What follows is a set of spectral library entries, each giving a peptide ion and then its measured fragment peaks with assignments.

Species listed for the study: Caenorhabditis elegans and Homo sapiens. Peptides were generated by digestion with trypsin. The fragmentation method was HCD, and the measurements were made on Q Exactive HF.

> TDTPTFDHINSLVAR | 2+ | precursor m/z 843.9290
120.081	25	Imm-F
126.055	5	?
129.066	5	?
129.103	15	?
130.065	4	?
130.086	8	?
136.076	21	?
141.102	10	?
147.113	17	?
157.097	9	?
157.133	6	?
158.092	6	y1-17
159.092	7	?
167.081	4	?
169.097	15	?
171.076	7	?
171.113	14	int(VA)
175.119	39	y1
181.097	10	int(TP-18)
183.149	13	?
185.092	7	?
189.087	11	a2
197.128	5	?
199.108	18	int(TP)
201.123	6	int(SL)
210.053	7	?
211.145	12	?
215.139	5	?
216.097	5	?
217.082	41	b2
226.120	10	?
229.094	6	?
246.157	10	y2
261.158	5	?
282.145	6	?
282.180	4	?
284.124	7	?
291.167	6	?
295.140	5	?
300.119	6	b3-18
303.176	6	?
313.151	4	?
318.129	14	b3
328.164	5	?
345.223	8	y3
369.179	5	?
455.269	11	y8^2
461.203	15	int(PTFD)
466.241	7	?
503.245	8	?
545.330	8	?
586.315	16	y10^2
590.284	5	?
598.264	6	int(PTFDH)
601.275	4	?
627.832	10	y11-18^2
636.834	12	y11^2
641.834	11	?
659.386	43	y6
676.370	12	y12-18^2
676.859	6	y12-17^2
678.386	7	?
685.366	100	y12^2
711.341	6	?
713.873	8	?
726.886	18	y13-18^2
731.383	5	?
735.890	43	y13^2
742.361	5	?
754.853	7	?
772.472	30	y7
786.862	10	?
787.352	8	?
793.412	7	y14^2
834.398	5	?
834.922	12	prec-18^2
835.406	8	prec-17^2
859.431	5	?
909.530	48	y8
910.517	6	?
915.391	5	b8
918.413	6	?
919.415	8	?
938.485	6	?
944.438	9	?
945.445	10	?
974.464	6	?
1024.555	34	y9
1025.533	8	?
1032.473	6	?
1085.525	7	?
1171.622	22	y10
1197.583	4	?
1225.585	6	?
1272.680	19	y11
1340.602	5	?
1369.729	33	y12
1373.667	12	?
1374.650	5	?
1411.639	5	?
Match probability: 99%

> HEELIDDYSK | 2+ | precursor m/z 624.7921
87.056	9	?
100.076	9	?
101.072	16	?
101.108	7	Imm-K
102.056	20	Imm-E
110.072	100	Imm-H
115.087	7	?
120.081	22	?
128.071	8	?
128.082	8	?
129.066	9	?
129.102	86	y1-18
130.087	35	y1-17
131.118	8	?
136.076	57	Imm-Y
138.066	8	?
141.103	5	?
143.082	5	?
143.118	7	?
144.066	5	?
145.097	6	?
147.113	61	y1
152.070	20	?
155.082	5	?
157.097	6	?
157.133	6	?
158.093	7	?
159.077	6	?
169.098	7	?
169.133	6	?
171.113	5	?
173.092	10	?
173.129	10	?
175.120	26	?
183.113	7	?
183.150	12	?
185.092	7	?
185.129	5	?
185.165	10	?
186.088	6	?
187.071	5	?
187.108	13	?
189.087	5	?
197.129	10	?
200.141	5	?
201.087	6	?
201.123	24	?
203.103	5	?
207.113	6	?
213.033	17	?
213.087	8	?
215.139	8	?
216.115	5	?
216.136	5	y2-18
217.082	6	?
218.150	12	?
221.103	6	?
225.123	5	?
229.118	20	?
234.145	24	y2
235.145	6	?
239.114	13	a2
242.149	7	?
242.187	5	?
243.135	7	?
249.097	9	b2-18
249.160	7	?
251.103	6	?
258.145	5	?
259.093	6	?
265.155	28	?
267.109	28	b2
279.098	5	?
288.205	6	?
294.183	5	?
300.125	11	?
323.245	10	?
341.254	7	?
367.198	6	?
378.142	9	b3-18
396.153	9	b3
397.212	11	y3
444.169	21	?
503.270	7	?
503.766	14	?
509.235	10	b4
512.237	8	y4
606.812	5	?
622.325	6	b5
627.263	9	y5
656.349	5	?
737.353	5	b6
852.375	13	b7
867.459	5	?
908.399	31	?
955.498	9	?
982.475	6	y8
1006.524	6	?
1007.469	9	?
1111.522	5	y9
Match probability: 99%

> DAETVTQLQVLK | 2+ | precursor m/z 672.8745
101.072	18	Imm-Q
102.055	39	Imm-E
110.072	13	?
120.081	18	?
129.066	6	?
129.102	32	y1-18
130.065	10	?
130.086	33	y1-17
132.080	4	?
136.076	37	?
141.066	10	?
147.113	48	y1
152.071	6	?
155.118	4	?
157.097	5	?
157.133	6	?
159.076	85	a2
159.092	22	?
169.097	7	?
170.061	16	?
173.129	22	int(TV-28)
175.120	15	?
181.061	4	?
183.112	7	int(TV-18)
183.149	6	?
185.092	11	?
185.165	10	int(VL-28)
187.071	100	b2
195.076	9	?
197.128	7	?
199.109	5	?
199.181	5	?
200.139	8	int(QV-28)
201.087	6	int(AE)
201.123	21	int(TV)
203.103	7	int(ET-28)
212.102	4	int(TQ-18)
213.087	36	int(ET-18)
213.160	5	int(VL)
215.139	8	?
216.101	12	?
218.150	5	?
225.100	4	?
227.066	4	?
227.102	4	?
228.134	9	int(QV)
230.113	26	int(TQ)
231.098	11	int(ET)
242.150	19	int(QL)
243.134	6	?
244.093	7	?
260.197	28	y2
266.149	5	?
270.106	4	?
284.124	6	?
284.160	4	?
288.120	6	a3
298.104	7	b3-18
299.103	5	?
301.131	4	?
302.716	6	?
304.162	6	?
310.177	5	?
311.172	5	?
312.156	5	?
316.113	35	b3
327.130	4	?
341.220	13	int(LQV)
343.197	9	int(TQL)
353.181	6	?
355.123	4	?
359.265	18	y3
370.161	5	?
370.208	5	int(QLQ)
371.157	4	?
381.139	9	?
381.213	7	?
399.150	53	b4-18
413.203	5	?
417.162	24	b4
430.227	5	int(TVTQ)
442.268	4	int(VTQL)
452.258	5	?
470.233	5	?
470.298	9	y4-17
471.260	17	int(TQLQ)
487.324	17	y4
498.219	11	b5-18
505.968	4	?
552.315	5	?
570.331	13	?
600.305	5	?
600.409	18	y5
658.623	5	?
711.438	6	y6-17
728.472	14	y6
752.443	4	?
829.516	76	y7
928.590	22	y8
1029.654	22	?
Match probability: 99%

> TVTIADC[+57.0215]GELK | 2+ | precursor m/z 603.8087
84.045	7	Imm-E-18
84.081	13	Imm-K-17
86.097	72	Imm-L/I
87.056	3	?
100.076	2	?
100.113	3	?
101.072	12	?
102.056	7	Imm-E
104.054	3	?
110.072	17	?
112.087	3	?
115.087	3	?
120.081	14	?
127.050	2	?
127.087	3	?
128.107	6	?
129.066	3	?
129.103	21	y1-18
130.086	12	y1-17
136.076	11	?
141.102	3	?
143.118	4	?
147.113	20	y1
152.070	2	?
155.081	2	?
155.118	3	?
157.098	4	?
157.133	26	?
158.093	3	?
159.076	3	int(AD-28)
169.098	2	?
169.134	3	?
171.113	4	?
173.129	100	a2
175.119	14	?
183.077	2	?
183.113	6	b2-18
183.149	3	?
185.092	4	?
185.129	18	?
185.165	5	?
187.071	2	int(AD)
187.108	4	?
187.145	27	int(TI-28)
197.129	3	int(TI-18)
199.108	3	?
199.180	5	?
201.123	39	b2
211.108	3	?
212.103	3	?
213.087	5	?
213.160	4	?
215.139	14	int(TI)
229.118	3	?
234.146	3	?
235.110	3	?
242.151	2	?
243.133	7	int(EL)
245.077	3	?
250.122	3	?
258.144	5	?
260.197	8	y2
262.152	7	?
266.151	2	?
284.159	13	b3-18
288.203	3	?
298.213	2	?
302.170	12	b3
305.181	4	?
347.102	7	int(ADC[+57.0215])
362.105	3	?
369.250	2	?
389.248	2	?
434.224	3	?
435.226	3	?
446.261	3	y4
462.128	2	int(DC[+57.0215]GE)
503.782	2	?
505.769	4	?
533.167	4	?
562.284	3	?
563.283	20	?
564.270	2	?
606.293	13	y5
646.252	4	?
678.296	2	?
679.301	3	?
721.321	10	y6
751.422	2	?
752.427	2	?
777.371	4	?
778.365	7	?
779.371	7	?
792.357	27	y7
905.443	8	y8
907.414	7	?
908.411	9	?
1006.488	22	y9
1020.488	2	?
1021.502	6	?
Match probability: 99%